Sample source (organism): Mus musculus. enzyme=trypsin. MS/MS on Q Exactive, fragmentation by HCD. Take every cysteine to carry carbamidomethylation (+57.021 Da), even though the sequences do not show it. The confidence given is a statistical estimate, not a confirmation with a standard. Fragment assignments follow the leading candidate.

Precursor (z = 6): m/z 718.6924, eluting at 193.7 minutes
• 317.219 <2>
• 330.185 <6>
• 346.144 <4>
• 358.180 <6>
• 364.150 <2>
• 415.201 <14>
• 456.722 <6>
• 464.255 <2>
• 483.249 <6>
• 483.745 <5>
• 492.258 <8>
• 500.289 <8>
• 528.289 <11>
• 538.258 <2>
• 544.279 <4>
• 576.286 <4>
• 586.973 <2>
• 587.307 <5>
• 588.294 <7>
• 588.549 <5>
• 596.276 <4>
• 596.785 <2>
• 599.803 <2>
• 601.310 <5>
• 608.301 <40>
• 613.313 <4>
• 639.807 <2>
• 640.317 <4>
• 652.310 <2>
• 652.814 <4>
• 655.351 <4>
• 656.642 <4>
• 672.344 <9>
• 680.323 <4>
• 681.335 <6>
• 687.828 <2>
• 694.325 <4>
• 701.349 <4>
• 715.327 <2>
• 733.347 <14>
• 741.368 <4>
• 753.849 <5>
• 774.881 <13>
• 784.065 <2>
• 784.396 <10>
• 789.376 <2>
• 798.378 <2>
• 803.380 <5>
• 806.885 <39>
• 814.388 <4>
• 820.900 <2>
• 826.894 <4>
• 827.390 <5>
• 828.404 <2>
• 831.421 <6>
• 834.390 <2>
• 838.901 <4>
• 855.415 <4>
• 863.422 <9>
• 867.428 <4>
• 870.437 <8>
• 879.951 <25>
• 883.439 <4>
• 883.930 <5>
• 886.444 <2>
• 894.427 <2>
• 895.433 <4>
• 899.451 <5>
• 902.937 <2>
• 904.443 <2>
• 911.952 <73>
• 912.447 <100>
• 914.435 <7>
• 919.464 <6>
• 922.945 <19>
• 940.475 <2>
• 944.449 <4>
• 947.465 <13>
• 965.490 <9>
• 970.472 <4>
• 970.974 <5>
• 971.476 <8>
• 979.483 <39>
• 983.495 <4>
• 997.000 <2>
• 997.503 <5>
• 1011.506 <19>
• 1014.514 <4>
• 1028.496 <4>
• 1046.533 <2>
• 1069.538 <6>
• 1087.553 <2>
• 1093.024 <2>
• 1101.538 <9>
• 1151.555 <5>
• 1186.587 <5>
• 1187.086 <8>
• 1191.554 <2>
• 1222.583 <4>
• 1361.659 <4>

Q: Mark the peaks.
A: y3 317.219; y4 464.255; y5 601.310; y6 672.344; y9 1014.514; y10 1151.555; y10++ 576.286; y11++ 640.317; y13++ 733.347; y14++ 806.885; y14+++ 538.258; y15++ 863.422; y16++ 911.952; y16+++ 608.301; y18++ 997.000; y21+++ 784.065; y24+++ 886.444; b6 613.313; b8 741.368; b9 855.415; b10 912.447; b10++ 456.722; b11 1011.506; b13++ 652.310; b14++ 687.828; b17++ 894.427; b18++ 922.945; b19++ 979.483; b21++ 1101.538; b23++ 1186.587; y13-CH4SO++ 701.349; y14-CH4SO++ 774.881; y14-NH3++ 798.378; y15-CH4SO++ 831.421; y16-CH4SO++ 879.951; y16-H2O++ 902.937; b18-NH3++ 914.435; b19-H2O++ 970.472; b19-NH3++ 970.974; b21-NH3++ 1093.024; int(YEA-H2O) 346.144; int(IPM(+15.99)) 358.180; int(YEA) 364.150; int(GIPM(+15.99)) 415.201; int(PM(+15.99)IGI) 528.289; int(PLFGE) 544.279; b19-NH3++ isotope 971.476; y18++ isotope 997.503; b23++ isotope 1187.086

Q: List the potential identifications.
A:
  AFVTHGGANGVYEAIYHGIPM(+15.99)IGIPLFGEQHDNIAHM(+15.99)VAK, near certain

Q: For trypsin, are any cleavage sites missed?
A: No, none.

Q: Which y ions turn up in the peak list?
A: y3, y4, y5, y6, y9, y10, y11, y13, y14, y15, y16, y18, y21 and y24.